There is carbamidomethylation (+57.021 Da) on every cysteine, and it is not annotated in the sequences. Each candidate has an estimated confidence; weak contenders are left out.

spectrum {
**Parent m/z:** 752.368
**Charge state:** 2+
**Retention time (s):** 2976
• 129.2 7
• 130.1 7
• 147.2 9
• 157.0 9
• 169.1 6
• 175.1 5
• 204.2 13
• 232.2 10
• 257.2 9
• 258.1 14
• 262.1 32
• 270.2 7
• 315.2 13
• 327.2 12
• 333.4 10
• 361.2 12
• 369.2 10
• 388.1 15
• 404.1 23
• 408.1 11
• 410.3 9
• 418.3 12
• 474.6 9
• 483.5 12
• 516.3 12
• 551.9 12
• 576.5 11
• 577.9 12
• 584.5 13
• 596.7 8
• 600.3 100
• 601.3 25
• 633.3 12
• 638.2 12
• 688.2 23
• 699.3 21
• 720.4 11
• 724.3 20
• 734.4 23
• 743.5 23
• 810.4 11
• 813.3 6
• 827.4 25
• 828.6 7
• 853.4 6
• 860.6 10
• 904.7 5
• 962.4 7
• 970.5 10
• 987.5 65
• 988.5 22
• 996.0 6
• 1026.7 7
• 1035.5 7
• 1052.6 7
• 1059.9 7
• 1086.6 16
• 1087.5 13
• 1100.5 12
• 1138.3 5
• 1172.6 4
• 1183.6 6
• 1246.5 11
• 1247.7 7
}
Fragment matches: 130.1 = y1-NH3; 147.2 = y1; 157.0 = b2; 204.2 = y2; 258.1 = b3; 315.2 = y3-H2O; 404.1 = y4; 600.3 = y6; 601.3 = y6 iso1; 699.3 = y7; 743.5 = prec-H2O++; 810.4 = y8-NH3; 827.4 = y8; 828.6 = y8 iso1; 987.5 = y9; 988.5 = y9 iso1; 1086.6 = y10; 1087.5 = y10 iso1; 1100.5 = b10; 1246.5 = y11; 1247.7 = y11 iso1
Leading candidate: GVTCVCQVPVAEGK, 99%
Theoretical neutral mass: 1502.7221 Da; Backbone bonds with an ion: 10 of 13; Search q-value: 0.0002; From protein: Mediator of RNA polymerase II transcription subunit 20 (med20, Q6DBX1); Position in protein: 2-15; Protein's organism: Danio rerio; Residues whose order the peaks leave open: G1-V2, P9-V10, A11-E12

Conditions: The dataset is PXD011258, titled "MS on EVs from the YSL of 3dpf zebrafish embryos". Organism: Danio rerio. Digestion was done with trypsin. Fragmentation by HCD; spectra measured on LTQ Orbitrap. Fragments were measured at unit resolution, so match them within 0.5 m/z.